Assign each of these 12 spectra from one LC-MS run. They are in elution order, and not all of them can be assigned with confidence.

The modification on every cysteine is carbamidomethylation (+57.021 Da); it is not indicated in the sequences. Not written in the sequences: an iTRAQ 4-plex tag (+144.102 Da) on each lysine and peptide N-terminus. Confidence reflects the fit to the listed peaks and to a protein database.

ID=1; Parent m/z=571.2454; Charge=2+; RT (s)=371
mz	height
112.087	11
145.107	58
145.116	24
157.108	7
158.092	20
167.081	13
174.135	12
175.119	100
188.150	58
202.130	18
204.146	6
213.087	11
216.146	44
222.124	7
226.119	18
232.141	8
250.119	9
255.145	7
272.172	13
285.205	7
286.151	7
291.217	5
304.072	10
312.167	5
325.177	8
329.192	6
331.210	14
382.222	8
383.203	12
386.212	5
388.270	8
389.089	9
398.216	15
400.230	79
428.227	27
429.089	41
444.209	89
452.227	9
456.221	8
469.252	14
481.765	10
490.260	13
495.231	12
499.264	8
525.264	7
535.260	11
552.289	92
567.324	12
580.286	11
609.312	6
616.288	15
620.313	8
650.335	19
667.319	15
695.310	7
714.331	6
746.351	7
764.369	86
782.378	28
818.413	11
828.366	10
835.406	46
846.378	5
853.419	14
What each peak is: 175.119 -> y(1), 400.230 -> y(3), 216.146 -> b(1), 428.227 -> b(3), 157.108 -> y(1)-H2O, 158.092 -> y(1)-NH3, 286.151 -> y(2)-NH3, 382.222 -> y(3)-H2O, 383.203 -> y(3)-NH3, 469.252 -> y(4)-H3PO4, 616.288 -> y(5)-H3PO4, 828.366 -> y(7)-H3PO4, 188.150 -> a(1), 285.205 -> a(2), 112.087 -> Imm-R-NH3, 145.107 -> cleaved tag
Shortlist:
- APDM[+15.9949]S[+79.9663]PQR (secure)

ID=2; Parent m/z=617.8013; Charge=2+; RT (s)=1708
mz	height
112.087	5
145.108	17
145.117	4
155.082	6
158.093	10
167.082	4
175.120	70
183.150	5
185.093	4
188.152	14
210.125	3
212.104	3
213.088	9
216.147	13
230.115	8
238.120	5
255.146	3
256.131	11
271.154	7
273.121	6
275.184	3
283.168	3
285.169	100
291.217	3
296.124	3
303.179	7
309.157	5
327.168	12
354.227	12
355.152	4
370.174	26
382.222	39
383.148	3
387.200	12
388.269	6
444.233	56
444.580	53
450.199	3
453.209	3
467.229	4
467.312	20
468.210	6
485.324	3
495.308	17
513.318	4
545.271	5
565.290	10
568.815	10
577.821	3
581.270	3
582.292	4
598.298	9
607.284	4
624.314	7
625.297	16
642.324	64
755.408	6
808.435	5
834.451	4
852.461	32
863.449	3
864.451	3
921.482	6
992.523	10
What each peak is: 175.120 -> y(1), 387.200 -> y(3), 545.271 -> y(5), 642.324 -> y(6), 755.408 -> y(7), 852.461 -> y(8), 216.147 -> b(1), 383.148 -> b(2), 158.093 -> y(1)-NH3, 273.121 -> y(2)-NH3, 370.174 -> y(3)-NH3, 624.314 -> y(6)-H2O, 625.297 -> y(6)-NH3, 834.451 -> y(8)-H2O, 921.482 -> y(9)-H3PO4, 285.169 -> b(2)-H3PO4, 382.222 -> b(3)-H3PO4, 495.308 -> b(4)-H3PO4, 188.152 -> a(1), 355.152 -> a(2), 568.815 -> p-H3PO4++, 155.082 -> internal PG, 185.093 -> internal PD-CO, 213.088 -> internal PD, 238.120 -> internal PGT-H2O, 256.131 -> internal PGT, 468.210 -> internal PGTPD, 112.087 -> Imm-R-NH3, 145.108 -> cleaved tag
Shortlist:
- AS[+79.9663]PIPGTPDR (secure)

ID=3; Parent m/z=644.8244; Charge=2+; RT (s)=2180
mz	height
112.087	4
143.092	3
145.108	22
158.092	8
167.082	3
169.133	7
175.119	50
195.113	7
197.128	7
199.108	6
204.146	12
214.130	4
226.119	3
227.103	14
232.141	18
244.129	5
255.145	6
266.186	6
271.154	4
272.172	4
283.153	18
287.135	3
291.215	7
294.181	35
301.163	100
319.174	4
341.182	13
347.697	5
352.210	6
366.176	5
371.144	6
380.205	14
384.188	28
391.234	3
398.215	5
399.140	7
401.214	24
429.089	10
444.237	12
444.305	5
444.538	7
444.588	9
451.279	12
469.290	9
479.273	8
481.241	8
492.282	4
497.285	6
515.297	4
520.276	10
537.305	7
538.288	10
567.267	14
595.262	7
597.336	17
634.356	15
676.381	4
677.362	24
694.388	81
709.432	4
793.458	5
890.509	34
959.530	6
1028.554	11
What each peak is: 175.119 -> y(1), 401.214 -> y(3), 597.336 -> y(5), 694.388 -> y(6), 347.697 -> y(6)++, 793.458 -> y(7), 890.509 -> y(8), 232.141 -> b(1), 399.140 -> b(2), 595.262 -> b(4), 158.092 -> y(1)-NH3, 287.135 -> y(2)-NH3, 384.188 -> y(3)-NH3, 676.381 -> y(6)-H2O, 677.362 -> y(6)-NH3, 959.530 -> y(9)-H3PO4, 301.163 -> b(2)-H3PO4, 398.215 -> b(3)-H3PO4, 497.285 -> b(4)-H3PO4, 204.146 -> a(1), 371.144 -> a(2), 567.267 -> a(4), 169.133 -> internal PV-CO, 195.113 -> internal PP, 197.128 -> internal PV, 199.108 -> internal PE-CO, 227.103 -> internal PE, 294.181 -> internal PVP, 391.234 -> internal PVPP, 520.276 -> internal PPVPE, 112.087 -> Imm-R-NH3, 145.108 -> cleaved tag
Shortlist:
- SS[+79.9663]PVPPVPER (secure)

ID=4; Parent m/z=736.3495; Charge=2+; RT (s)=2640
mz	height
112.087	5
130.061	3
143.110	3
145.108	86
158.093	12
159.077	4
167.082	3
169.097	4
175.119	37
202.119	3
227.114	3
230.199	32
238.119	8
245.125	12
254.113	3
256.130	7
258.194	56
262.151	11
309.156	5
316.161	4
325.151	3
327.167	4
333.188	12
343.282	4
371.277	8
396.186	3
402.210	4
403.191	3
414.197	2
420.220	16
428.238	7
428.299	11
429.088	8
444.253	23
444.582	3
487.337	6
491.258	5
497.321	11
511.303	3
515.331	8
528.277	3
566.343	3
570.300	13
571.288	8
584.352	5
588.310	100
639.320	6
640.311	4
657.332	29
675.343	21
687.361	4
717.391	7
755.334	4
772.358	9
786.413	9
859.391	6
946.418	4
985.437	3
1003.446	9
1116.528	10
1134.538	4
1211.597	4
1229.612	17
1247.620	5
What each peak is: 175.119 -> y(1), 262.151 -> y(2), 333.188 -> y(3), 420.220 -> y(4), 491.258 -> y(5), 588.310 -> y(6), 258.194 -> b(1), 371.277 -> b(2), 428.299 -> b(3), 515.331 -> b(4), 717.391 -> b(6), 158.093 -> y(1)-NH3, 245.125 -> y(2)-NH3, 316.161 -> y(3)-NH3, 402.210 -> y(4)-H2O, 403.191 -> y(4)-NH3, 570.300 -> y(6)-H2O, 571.288 -> y(6)-NH3, 657.332 -> y(7)-H3PO4, 772.358 -> y(8)-H3PO4, 859.391 -> y(9)-H3PO4, 946.418 -> y(10)-H3PO4, 1003.446 -> y(11)-H3PO4, 1116.528 -> y(12)-H3PO4, 497.321 -> b(4)-H2O, 584.352 -> b(5)-H2O, 786.413 -> b(7)-H3PO4, 230.199 -> a(1), 343.282 -> a(2), 487.337 -> a(4), 687.361 -> p-H3PO4++, 159.077 -> internal AS, 169.097 -> internal PA, 238.119 -> internal PAS-H2O, 256.130 -> internal PAS, 327.167 -> internal PASA, 414.197 -> internal PASAS, 112.087 -> Imm-R-NH3, 145.108 -> cleaved tag
Shortlist:
- LLGSSDS[+79.9663]PASASR (secure)

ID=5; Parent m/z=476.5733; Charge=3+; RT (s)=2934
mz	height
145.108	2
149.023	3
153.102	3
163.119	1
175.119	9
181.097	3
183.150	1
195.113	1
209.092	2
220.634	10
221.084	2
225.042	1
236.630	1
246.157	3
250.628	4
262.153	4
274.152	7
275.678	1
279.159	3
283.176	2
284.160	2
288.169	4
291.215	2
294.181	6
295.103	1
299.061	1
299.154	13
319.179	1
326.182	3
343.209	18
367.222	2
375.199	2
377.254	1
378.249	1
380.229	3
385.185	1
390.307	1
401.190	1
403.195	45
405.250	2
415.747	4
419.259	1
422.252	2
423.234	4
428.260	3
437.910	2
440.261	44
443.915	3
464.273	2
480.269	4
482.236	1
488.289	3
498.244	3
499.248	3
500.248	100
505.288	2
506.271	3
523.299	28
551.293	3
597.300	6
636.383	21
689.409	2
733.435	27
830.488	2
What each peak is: 175.119 -> y(1), 246.157 -> y(2), 343.209 -> y(3), 440.261 -> y(4), 220.634 -> y(4)++, 274.152 -> b(1), 403.195 -> b(2), 500.248 -> b(3), 597.300 -> b(4), 326.182 -> y(3)-NH3, 422.252 -> y(4)-H2O, 423.234 -> y(4)-NH3, 523.299 -> y(5)-H3PO4, 262.153 -> y(5)-H3PO4++, 636.383 -> y(6)-H3PO4, 733.435 -> y(7)-H3PO4, 367.222 -> y(7)-H3PO4++, 830.488 -> y(8)-H3PO4, 415.747 -> y(8)-H3PO4++, 464.273 -> y(9)-H3PO4++, 385.185 -> b(2)-H2O, 482.236 -> b(3)-H2O, 375.199 -> a(2), 443.915 -> p-H3PO4+++, 195.113 -> internal PP, 295.103 -> internal LT[+79.9663], 405.250 -> internal PPPL, 145.108 -> cleaved tag
Shortlist:
- EEPPPLT[+79.9663]PPAR (secure)

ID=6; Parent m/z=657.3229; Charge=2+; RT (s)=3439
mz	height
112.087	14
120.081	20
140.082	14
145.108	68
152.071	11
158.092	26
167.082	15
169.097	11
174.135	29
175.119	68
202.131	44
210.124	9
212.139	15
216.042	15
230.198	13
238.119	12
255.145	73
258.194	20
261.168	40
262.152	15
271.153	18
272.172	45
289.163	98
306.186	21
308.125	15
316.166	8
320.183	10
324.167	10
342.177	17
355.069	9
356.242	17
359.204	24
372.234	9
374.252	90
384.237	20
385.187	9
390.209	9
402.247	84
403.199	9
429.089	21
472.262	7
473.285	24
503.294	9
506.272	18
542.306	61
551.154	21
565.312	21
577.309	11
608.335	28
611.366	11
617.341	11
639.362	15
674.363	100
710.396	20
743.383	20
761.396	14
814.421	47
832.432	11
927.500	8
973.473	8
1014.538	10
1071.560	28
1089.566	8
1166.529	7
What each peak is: 175.119 -> y(1), 272.172 -> y(2), 359.204 -> y(3), 506.272 -> y(4), 577.309 -> y(5), 674.363 -> y(6), 202.131 -> b(1), 289.163 -> b(2), 402.247 -> b(3), 473.285 -> b(4), 158.092 -> y(1)-NH3, 255.145 -> y(2)-NH3, 342.177 -> y(3)-NH3, 743.383 -> y(7)-H3PO4, 814.421 -> y(8)-H3PO4, 927.500 -> y(9)-H3PO4, 1014.538 -> y(10)-H3PO4, 271.153 -> b(2)-H2O, 384.237 -> b(3)-H2O, 542.306 -> b(5)-H3PO4, 639.362 -> b(6)-H3PO4, 710.396 -> b(7)-H3PO4, 174.135 -> a(1), 261.168 -> a(2), 374.252 -> a(3), 608.335 -> p-H3PO4++, 169.097 -> internal PA, 316.166 -> internal PAF, 403.199 -> internal PAFS, 112.087 -> Imm-R-NH3, 120.081 -> Imm-F, 145.108 -> cleaved tag
Shortlist:
- GSLAS[+79.9663]PAFSPR (secure)

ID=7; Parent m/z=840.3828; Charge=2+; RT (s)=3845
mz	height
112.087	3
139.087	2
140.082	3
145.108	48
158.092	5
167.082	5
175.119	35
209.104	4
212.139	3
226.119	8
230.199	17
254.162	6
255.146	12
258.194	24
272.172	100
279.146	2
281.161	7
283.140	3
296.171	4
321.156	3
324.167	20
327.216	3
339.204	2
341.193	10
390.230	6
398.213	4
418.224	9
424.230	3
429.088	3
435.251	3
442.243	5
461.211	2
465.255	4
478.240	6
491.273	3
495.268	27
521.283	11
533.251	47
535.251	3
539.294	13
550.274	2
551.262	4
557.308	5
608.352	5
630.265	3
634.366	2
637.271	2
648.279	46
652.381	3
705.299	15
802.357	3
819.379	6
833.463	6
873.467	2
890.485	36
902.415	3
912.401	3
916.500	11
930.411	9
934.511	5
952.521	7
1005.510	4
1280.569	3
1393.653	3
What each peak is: 175.119 -> y(1), 272.172 -> y(2), 637.271 -> y(5), 258.194 -> b(1), 418.224 -> b(2), 533.251 -> b(3), 648.279 -> b(4), 705.299 -> b(5), 802.357 -> b(6), 930.411 -> b(7), 158.092 -> y(1)-NH3, 254.162 -> y(2)-H2O, 255.146 -> y(2)-NH3, 341.193 -> y(3)-H3PO4, 442.243 -> y(4)-H3PO4, 539.294 -> y(5)-H3PO4, 652.381 -> y(6)-H3PO4, 934.511 -> y(9)-H3PO4, 630.265 -> b(4)-H2O, 912.401 -> b(7)-H2O, 230.199 -> a(1), 390.230 -> a(2), 902.415 -> a(7), 226.119 -> internal PQ, 283.140 -> internal GPQ, 339.204 -> internal PQL, 112.087 -> Imm-R-NH3, 145.108 -> cleaved tag
Shortlist:
- LCDDGPQLPTS[+79.9663]PR (secure)

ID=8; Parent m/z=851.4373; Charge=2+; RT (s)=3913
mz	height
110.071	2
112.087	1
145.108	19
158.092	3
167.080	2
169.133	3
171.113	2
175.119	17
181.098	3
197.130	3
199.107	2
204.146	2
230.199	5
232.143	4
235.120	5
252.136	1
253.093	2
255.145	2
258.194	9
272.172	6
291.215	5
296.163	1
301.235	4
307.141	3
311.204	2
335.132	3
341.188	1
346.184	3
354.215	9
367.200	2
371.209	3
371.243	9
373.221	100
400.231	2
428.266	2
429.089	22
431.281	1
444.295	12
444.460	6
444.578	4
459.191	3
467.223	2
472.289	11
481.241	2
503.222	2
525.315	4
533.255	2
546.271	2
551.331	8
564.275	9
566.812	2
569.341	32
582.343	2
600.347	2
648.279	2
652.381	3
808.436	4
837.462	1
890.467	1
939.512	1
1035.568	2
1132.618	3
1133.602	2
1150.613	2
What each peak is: 175.119 -> y(1), 371.243 -> y(3), 258.194 -> b(1), 373.221 -> b(2), 472.289 -> b(3), 569.341 -> b(4), 1150.613 -> b(10), 158.092 -> y(1)-NH3, 354.215 -> y(3)-NH3, 652.381 -> y(6)-H3PO4, 837.462 -> y(8)-H3PO4, 566.812 -> y(11)-H3PO4++, 551.331 -> b(4)-H2O, 1035.568 -> b(9)-H2O, 1132.618 -> b(10)-H2O, 1133.602 -> b(10)-NH3, 230.199 -> a(1), 444.295 -> a(3), 169.133 -> internal VP-CO, 171.113 -> internal PT-CO, 181.098 -> internal PT-H2O, 197.130 -> internal VP, 199.107 -> internal PT, 296.163 -> internal PPT, 367.200 -> internal PPTA, 481.241 -> internal PPTAN, 112.087 -> Imm-R-NH3, 145.108 -> cleaved tag
Shortlist:
- IDVPPTANTPT[+79.9663]PVR (probable)
- IDVPPTANT[+79.9663]PTPVR (outside chance)

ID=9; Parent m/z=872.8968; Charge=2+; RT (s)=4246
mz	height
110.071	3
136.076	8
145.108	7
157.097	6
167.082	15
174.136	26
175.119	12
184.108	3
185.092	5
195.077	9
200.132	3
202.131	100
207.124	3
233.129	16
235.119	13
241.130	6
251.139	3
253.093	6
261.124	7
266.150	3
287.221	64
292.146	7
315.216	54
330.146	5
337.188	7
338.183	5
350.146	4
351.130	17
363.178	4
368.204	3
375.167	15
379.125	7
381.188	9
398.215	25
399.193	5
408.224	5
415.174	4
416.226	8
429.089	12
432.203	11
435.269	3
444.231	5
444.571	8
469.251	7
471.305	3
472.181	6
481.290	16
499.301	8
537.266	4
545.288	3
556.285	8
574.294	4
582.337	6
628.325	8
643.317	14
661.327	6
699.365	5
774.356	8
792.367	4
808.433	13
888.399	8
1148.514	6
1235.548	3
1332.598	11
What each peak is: 175.119 -> y(1), 416.226 -> y(4), 574.294 -> y(6), 202.131 -> b(1), 315.216 -> b(2), 499.301 -> b(4), 398.215 -> y(4)-H2O, 469.251 -> y(5)-H2O, 556.285 -> y(6)-H2O, 643.317 -> y(7)-H3PO4, 774.356 -> y(8)-H3PO4, 888.399 -> y(9)-H3PO4, 1148.514 -> y(11)-H3PO4, 1235.548 -> y(12)-H3PO4, 1332.598 -> y(13)-H3PO4, 481.290 -> b(4)-H2O, 174.136 -> a(1), 287.221 -> a(2), 471.305 -> a(4), 157.097 -> internal PS-CO, 167.082 -> internal PS-H2O, 185.092 -> internal PS, 233.129 -> internal PY-CO, 261.124 -> internal PY, 375.167 -> internal PYN, 136.076 -> Imm-Y, 145.108 -> cleaved tag
Shortlist:
- GLPSPYNMS[+79.9663]SAPGSR (uncertain)
- GLPSPYNMSS[+79.9663]APGSR (outside chance)
- GLPSPYNMSSAPGS[+79.9663]R (outside chance)

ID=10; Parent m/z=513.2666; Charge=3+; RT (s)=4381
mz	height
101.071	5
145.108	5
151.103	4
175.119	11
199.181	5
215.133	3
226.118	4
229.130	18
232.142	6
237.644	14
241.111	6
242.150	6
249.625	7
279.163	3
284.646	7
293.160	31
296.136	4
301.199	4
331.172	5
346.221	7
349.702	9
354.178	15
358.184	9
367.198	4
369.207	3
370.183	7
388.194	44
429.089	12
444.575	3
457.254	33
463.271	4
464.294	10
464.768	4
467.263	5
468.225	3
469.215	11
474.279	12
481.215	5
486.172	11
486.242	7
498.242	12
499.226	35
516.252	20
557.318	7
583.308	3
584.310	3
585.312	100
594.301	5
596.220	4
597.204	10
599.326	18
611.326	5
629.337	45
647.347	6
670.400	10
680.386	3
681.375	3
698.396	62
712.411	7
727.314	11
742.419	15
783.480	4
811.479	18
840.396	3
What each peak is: 175.119 -> y(1), 486.172 -> y(4), 727.314 -> y(6), 840.396 -> y(7), 232.142 -> b(1), 457.254 -> b(3), 585.312 -> b(4), 698.396 -> b(5), 811.479 -> b(6), 331.172 -> y(3)-H3PO4, 388.194 -> y(4)-H3PO4, 516.252 -> y(5)-H3PO4, 596.220 -> y(5)-H2O, 597.204 -> y(5)-NH3, 629.337 -> y(6)-H3PO4, 742.419 -> y(7)-H3PO4, 680.386 -> b(5)-H2O, 681.375 -> b(5)-NH3, 301.199 -> a(2), 557.318 -> a(4), 670.400 -> a(5), 783.480 -> a(6), 226.118 -> internal PQ, 242.150 -> internal QL, 354.178 -> internal PQQ, 467.263 -> internal PQQL, 101.071 -> Imm-Q, 145.108 -> cleaved tag
Shortlist:
- SPQQLLLQGSS[+79.9663]R (uncertain)
- SPQQLLLQGS[+79.9663]SR (uncertain)

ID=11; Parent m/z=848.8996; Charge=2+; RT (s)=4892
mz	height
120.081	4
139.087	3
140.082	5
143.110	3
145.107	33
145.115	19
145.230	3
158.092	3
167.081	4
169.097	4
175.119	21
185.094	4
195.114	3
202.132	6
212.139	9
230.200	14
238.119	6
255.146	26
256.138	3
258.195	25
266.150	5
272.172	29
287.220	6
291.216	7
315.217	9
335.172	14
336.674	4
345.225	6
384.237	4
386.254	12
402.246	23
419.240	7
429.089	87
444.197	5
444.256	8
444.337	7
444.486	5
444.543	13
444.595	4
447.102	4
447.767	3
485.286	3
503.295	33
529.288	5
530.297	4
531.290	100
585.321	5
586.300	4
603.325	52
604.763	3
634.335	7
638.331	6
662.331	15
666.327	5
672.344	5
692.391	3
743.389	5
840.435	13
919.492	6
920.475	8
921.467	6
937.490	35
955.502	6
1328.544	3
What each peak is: 175.119 -> y(1), 272.172 -> y(2), 419.240 -> y(3), 603.325 -> y(5), 258.195 -> b(1), 345.225 -> b(2), 402.246 -> b(3), 531.290 -> b(4), 662.331 -> b(5), 158.092 -> y(1)-NH3, 255.146 -> y(2)-NH3, 586.300 -> y(5)-NH3, 672.344 -> y(6)-H3PO4, 743.389 -> y(7)-H3PO4, 840.435 -> y(8)-H3PO4, 937.490 -> y(9)-H3PO4, 384.237 -> b(3)-H2O, 230.200 -> a(1), 503.295 -> a(4), 634.335 -> a(5), 167.081 -> internal PS-H2O, 169.097 -> internal PA, 185.094 -> internal PS, 195.114 -> internal PP, 266.150 -> internal PPA, 120.081 -> Imm-F, 145.107 -> cleaved tag
Shortlist:
- LSGEMPPAS[+79.9663]PSFPR (secure)

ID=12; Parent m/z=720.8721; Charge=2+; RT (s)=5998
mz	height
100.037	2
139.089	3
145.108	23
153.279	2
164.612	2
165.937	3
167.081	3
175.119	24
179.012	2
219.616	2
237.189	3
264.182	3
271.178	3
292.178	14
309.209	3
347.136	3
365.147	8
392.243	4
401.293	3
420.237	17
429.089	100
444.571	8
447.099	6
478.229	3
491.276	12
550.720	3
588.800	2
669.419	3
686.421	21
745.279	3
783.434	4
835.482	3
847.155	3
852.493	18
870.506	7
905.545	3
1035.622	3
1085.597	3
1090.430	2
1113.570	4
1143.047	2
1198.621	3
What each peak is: 175.119 -> y(1), 686.421 -> y(6), 292.178 -> b(1), 420.237 -> b(2), 491.276 -> b(3), 271.178 -> y(2)-NH3, 852.493 -> y(8)-H3PO4, 264.182 -> a(1), 392.243 -> a(2), 145.108 -> cleaved tag
Shortlist:
- FQAPS[+79.9663]PSTLLR (secure)

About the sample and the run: Sample source (organism): Homo sapiens. The proteins underwent trypsin digestion. Instrument used: LTQ Orbitrap Velos.